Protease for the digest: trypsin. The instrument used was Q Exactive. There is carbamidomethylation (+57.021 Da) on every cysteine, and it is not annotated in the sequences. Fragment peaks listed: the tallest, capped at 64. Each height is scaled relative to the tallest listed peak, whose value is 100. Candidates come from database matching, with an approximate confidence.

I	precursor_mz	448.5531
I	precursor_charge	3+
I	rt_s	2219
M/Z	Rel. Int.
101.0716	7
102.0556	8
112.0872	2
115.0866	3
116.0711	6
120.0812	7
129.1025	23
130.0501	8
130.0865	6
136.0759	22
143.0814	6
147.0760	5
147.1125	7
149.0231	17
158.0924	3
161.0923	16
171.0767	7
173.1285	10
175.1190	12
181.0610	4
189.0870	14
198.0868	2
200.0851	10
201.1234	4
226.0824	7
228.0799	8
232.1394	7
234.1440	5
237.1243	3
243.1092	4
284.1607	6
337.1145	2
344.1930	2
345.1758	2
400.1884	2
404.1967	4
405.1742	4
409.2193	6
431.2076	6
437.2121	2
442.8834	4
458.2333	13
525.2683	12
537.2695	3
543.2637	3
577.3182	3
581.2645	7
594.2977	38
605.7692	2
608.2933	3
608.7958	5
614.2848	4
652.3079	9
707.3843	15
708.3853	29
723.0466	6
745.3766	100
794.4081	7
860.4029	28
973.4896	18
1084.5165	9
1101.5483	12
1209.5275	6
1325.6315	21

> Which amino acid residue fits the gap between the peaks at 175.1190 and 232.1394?
The residue matching the gap of 57.0204 is glycine (G), residue mass 57.0215.

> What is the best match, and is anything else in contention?
QNQLDMRPEGR (confident, 99%)

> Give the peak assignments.
m/z 175.1190: y1
m/z 232.1394: y2
m/z 458.2333: y4
m/z 745.3766: y6
m/z 860.4029: y7
m/z 973.4896: y8
m/z 1101.5483: y9
m/z 608.2933: y10²⁺
m/z 243.1092: b2
m/z 158.0924: y1-NH3
m/z 1084.5165: y9-NH3
m/z 226.0824: b2-NH3
m/z 581.2645: b5-H2O
m/z 101.0716: a1
m/z 442.8834: precursor-NH3³⁺
m/z 102.0556: imm. E
m/z 112.0872: imm. R-NH3

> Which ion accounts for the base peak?
At m/z 745.3766 the ion is y6, which denotes the last 6 residues (MRPEGR), charge 1+.

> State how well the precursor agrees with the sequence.
Error in ppm: -2.8 (calculated m/z 448.5543).

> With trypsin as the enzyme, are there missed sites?
Zero.